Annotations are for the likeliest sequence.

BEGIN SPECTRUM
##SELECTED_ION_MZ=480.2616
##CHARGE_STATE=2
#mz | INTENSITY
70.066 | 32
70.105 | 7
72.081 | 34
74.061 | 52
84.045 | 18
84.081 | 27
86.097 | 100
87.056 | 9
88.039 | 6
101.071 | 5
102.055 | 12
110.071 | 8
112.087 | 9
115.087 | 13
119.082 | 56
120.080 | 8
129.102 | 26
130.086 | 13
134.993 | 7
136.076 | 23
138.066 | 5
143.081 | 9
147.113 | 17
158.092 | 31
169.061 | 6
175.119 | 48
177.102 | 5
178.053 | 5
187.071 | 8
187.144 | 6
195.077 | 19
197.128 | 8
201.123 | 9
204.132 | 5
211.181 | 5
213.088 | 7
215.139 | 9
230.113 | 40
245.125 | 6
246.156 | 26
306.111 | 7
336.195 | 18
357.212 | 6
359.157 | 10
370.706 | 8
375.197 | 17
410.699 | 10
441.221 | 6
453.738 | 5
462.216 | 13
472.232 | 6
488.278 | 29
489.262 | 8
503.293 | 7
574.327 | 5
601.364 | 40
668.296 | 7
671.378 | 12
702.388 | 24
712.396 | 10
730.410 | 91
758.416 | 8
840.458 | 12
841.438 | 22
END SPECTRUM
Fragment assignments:
y1: 175.119
y2: 246.156
y3: 375.197
y4: 488.278
y5: 601.364
y6: 730.410
b2: 230.113
b3: 359.157
b4: 472.232
y1-NH3: 158.092
y6-H2O: 712.396
y7-H2O: 840.458
y7-NH3: 841.438
b2-NH3: 213.088
a1: 74.061
Imm-E-H2O: 84.045
Imm-L/I: 86.097
Imm-Q: 101.071
Imm-E: 102.055
Imm-R-NH3: 112.087
ID: TQELIEAR (near certain, 99%)
Calculated mass: 958.5084 Da
Intensity explained: 52%
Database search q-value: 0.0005
Precursor neutral mass: 958.509 Da

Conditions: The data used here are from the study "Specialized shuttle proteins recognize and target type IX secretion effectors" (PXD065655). Species: Flavobacterium johnsoniae. Sample details: strain: CJ1827 (streptomycin-resistant derivative of ATCC 17061); material: cell lysate; medium: Casitone Yeast Extract (CYE); extract: anti-GFP co-immunoprecipitation after DSSO cross-linking. Protease: trypsin. Analysis was carried out on Q Exactive Plus. Fragments with a clear isotope pattern were recalculated as singly charged ions.